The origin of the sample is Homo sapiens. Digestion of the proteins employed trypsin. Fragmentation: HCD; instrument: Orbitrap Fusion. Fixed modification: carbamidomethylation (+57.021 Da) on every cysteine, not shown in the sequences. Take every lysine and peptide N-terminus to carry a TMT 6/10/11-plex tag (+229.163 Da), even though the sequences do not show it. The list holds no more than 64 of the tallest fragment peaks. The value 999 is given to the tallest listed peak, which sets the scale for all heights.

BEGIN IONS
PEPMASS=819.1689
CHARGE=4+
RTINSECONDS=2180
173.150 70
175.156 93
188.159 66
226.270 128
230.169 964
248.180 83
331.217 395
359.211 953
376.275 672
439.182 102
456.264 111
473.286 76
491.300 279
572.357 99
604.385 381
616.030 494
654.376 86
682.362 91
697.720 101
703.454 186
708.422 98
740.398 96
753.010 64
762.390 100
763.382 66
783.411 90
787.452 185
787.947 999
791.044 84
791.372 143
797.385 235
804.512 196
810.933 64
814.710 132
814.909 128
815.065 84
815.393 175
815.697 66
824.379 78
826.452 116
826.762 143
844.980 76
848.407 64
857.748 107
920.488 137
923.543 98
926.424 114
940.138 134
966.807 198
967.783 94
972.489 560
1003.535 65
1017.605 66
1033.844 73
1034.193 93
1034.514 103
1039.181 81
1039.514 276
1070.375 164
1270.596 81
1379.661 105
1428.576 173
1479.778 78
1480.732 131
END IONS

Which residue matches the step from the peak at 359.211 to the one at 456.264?
Gap: 97.053 | Match: proline (P) | Residue mass: 97.053

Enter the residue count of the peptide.
22 amino acid residues.

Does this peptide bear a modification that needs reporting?
None to report.

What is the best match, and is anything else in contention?
EPPEDEEEEDGREKENVTVLDK [0.99]

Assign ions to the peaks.
intact tag = 230.17 | a1 = 331.22 | b1 = 359.21 | y1 = 376.28 | int. PPED = 439.18 | b2 = 456.26 | y2-H2O = 473.29 | y2 = 491.30 | y3 = 604.39 | y12³⁺ = 616.03 | y13³⁺ = 654.38 | b4 = 682.36 | y4 = 703.45 | y15³⁺ = 740.40 | b15³⁺ = 753.01 | y16³⁺ = 783.41 | b16³⁺ = 791.04 | b16³⁺ isotope = 791.37 | b5 = 797.39 | y5 = 804.51 | precursor-NH3⁴⁺ = 814.91 | b18³⁺ = 857.75 | y12²⁺ = 923.54 | b6 = 926.42 | y20³⁺ = 940.14 | b21³⁺ = 966.81 | y21³⁺ = 972.49 | y7 = 1017.61 | b10 = 1428.58

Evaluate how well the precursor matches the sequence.
theoretical_mz=819.1699; error=-1.2 ppm.

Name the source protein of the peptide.
Condensin-2 complex subunit G2 (NCAPG2, Q86XI2), residues 588 to 609.

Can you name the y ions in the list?
y1, y2, y3, y4, y5, y7, y12, y13, y15, y16, y20 and y21.

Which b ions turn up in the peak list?
b1, b2, b4, b5, b6, b10, b15, b16, b18 and b21.